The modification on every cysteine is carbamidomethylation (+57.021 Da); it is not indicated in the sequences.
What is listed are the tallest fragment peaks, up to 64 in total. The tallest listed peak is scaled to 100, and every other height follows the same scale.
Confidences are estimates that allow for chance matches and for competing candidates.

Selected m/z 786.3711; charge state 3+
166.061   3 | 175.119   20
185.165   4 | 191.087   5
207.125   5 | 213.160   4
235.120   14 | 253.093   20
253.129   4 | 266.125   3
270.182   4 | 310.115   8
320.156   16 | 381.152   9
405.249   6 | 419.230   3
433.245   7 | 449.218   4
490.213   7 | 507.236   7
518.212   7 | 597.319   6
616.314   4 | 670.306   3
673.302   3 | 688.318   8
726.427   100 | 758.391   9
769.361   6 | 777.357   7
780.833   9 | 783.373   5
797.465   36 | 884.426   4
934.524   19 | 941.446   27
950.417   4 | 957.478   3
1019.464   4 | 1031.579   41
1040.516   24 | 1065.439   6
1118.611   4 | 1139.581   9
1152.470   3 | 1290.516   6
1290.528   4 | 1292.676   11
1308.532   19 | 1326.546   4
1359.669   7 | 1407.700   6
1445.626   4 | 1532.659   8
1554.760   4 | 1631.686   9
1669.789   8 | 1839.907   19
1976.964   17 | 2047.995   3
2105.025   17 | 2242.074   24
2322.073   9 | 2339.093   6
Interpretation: DHGAHGIFDDSSSPHAPQAALAR [99%]
Calculated mass: 2356.0945 Da | Precursor error: -1.3 ppm | Cleavages seen: 15 of 22 | Protein: Fatty acyl-CoA reductase (acr3, A0ABY3ZE03) | Protein's organism: Streptomyces rimosus | Neutral mass: 2356.091 Da
Peaks accounted for: y1 at 175.119, int PH-CO at 207.125, int PH at 235.120, b2 at 253.093, int HGA at 266.125, b3 at 310.115, b4 at 381.152, a5 at 490.213, b5 at 518.212, b7-H2O at 670.306, b7 at 688.318, y7 at 726.427, b15++ at 780.833, y8 at 797.465, y9 at 934.524, b9 at 950.417, y10 at 1031.579, b10 at 1065.439, y11 at 1118.611, b11 at 1152.470, y13 at 1292.676, b13-H2O at 1308.532, b13 at 1326.546, y14 at 1407.700, b16 at 1631.686, y16 at 1669.789, y18 at 1839.907, y19 at 1976.964, y20 at 2047.995, y21 at 2105.025, y22 at 2242.074

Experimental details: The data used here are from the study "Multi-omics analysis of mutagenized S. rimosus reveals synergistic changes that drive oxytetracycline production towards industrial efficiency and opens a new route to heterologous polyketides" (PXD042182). Taxon: Streptomyces rimosus subsp. rimosus. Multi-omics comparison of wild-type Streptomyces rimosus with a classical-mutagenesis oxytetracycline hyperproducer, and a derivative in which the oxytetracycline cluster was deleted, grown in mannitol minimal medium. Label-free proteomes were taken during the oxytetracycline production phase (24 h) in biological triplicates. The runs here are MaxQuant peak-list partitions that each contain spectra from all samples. Sample details: material: cells. Enzyme: trypsin. Instrument for these spectra: Q Exactive HF. Where isotope peaks gave a fragment's charge, it was converted to its singly charged m/z.